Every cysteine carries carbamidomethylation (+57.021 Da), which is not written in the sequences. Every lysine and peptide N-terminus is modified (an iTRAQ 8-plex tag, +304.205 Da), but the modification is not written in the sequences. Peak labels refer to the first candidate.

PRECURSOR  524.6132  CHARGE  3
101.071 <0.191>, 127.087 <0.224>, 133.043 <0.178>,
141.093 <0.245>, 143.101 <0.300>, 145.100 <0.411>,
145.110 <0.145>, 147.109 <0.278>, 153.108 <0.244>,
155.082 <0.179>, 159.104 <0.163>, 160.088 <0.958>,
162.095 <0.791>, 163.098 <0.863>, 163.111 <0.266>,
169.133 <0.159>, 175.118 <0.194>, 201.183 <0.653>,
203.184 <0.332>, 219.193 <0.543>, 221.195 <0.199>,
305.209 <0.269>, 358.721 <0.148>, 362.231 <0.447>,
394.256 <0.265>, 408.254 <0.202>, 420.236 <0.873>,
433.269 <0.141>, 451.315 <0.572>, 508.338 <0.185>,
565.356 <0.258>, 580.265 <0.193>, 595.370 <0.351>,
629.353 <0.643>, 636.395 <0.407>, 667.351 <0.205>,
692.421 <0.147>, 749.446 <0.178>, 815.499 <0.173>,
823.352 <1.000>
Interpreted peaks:
451.315	y1
565.356	y2
636.395	y3
420.236	b1
580.265	b2
823.352	b4
101.071	immonium Q
133.043	immonium C(cam)
305.209	whole tag
Best match: DCQDIANK (prob. 99%)
Elemental formula: C51[13C]14H110N18[15N]2O22S
Matched intensity: 28%
Cleavages seen: 6 of 7
Observed mass: 1570.818 Da

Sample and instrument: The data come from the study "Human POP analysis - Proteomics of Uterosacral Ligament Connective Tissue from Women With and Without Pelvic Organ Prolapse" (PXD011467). The origin of the sample is Homo sapiens. Sample details: material: uterosacral ligament connective tissue. The digestion used trypsin. The mass spectrometer was Q Exactive.